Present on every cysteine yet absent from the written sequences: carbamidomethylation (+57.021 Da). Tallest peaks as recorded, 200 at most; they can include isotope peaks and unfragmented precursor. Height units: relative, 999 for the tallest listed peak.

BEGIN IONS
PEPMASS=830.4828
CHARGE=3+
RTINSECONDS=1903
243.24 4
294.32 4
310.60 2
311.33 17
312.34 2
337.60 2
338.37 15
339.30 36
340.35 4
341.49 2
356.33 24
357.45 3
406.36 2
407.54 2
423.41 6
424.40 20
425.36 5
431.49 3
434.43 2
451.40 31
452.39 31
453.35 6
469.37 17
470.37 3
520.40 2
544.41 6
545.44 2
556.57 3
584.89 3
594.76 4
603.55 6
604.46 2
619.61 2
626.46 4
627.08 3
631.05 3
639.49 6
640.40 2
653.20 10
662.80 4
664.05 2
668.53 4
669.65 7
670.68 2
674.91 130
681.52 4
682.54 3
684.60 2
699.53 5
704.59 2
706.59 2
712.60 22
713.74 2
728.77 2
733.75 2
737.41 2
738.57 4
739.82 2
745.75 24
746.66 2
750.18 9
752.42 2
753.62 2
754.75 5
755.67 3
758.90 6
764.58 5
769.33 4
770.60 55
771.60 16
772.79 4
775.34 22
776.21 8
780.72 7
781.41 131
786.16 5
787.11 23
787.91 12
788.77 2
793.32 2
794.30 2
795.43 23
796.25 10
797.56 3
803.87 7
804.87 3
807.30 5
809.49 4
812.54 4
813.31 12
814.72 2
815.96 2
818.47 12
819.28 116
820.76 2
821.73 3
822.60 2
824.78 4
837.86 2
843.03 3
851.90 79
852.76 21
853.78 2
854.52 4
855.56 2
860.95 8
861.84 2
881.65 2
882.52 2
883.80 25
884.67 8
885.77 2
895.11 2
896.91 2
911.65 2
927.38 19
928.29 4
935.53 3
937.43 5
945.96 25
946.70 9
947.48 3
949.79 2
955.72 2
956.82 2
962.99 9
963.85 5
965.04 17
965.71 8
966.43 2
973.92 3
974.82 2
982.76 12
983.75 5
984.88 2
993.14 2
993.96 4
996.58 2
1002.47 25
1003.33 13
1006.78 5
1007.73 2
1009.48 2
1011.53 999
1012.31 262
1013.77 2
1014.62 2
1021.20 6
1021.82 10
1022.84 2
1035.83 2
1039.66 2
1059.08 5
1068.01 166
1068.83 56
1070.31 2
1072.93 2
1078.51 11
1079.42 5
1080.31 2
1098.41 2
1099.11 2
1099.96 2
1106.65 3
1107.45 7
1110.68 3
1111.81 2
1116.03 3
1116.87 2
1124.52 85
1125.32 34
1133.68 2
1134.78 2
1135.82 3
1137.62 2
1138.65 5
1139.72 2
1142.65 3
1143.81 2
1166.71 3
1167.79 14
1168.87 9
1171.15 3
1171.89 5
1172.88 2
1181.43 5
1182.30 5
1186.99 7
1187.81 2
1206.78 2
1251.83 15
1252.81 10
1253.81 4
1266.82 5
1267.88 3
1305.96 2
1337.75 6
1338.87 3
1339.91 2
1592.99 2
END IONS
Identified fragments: 770.60 y7; 1011.53 y21(2+); 1068.01 y22(2+) +I; 1124.52 y23(2+) +I; 356.33 b3 +QNI; 787.11 b24(3+); 339.30 b3-NH3; 451.40 b4-H2O; 745.75 b16-H2O(2+); 851.90 b18-H2O(2+); 357.45 b3 13C; 771.60 y7 13C
Peptide call: QNIIPASTGAAKAVGKVIPELNGKL - probable
Modified residues: none
Chemical formula: C111H193N31O33
Calculated mass: 2488.4377 Da
Mass error: -4.5 ppm
Cleavages seen: 5 of 24
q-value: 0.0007
Protein match: Glyceraldehyde-3-phosphate dehydrogenase (GAPDH, P04406)
Precursor neutral mass: 2488.427 Da

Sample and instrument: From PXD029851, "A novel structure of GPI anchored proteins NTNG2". Species: Homo sapiens. Sample conditions: strain: Expi293F; material: purified protein from PI-PLC-released cell supernatant; genotype: transient expression of HA-NTNG2; extract: HA affinity purification, in-gel chymotrypsin digest. Enzyme: chymotrypsin. Spectrometer: LTQ Orbitrap Velos. Fragment tolerance: 0.5 m/z.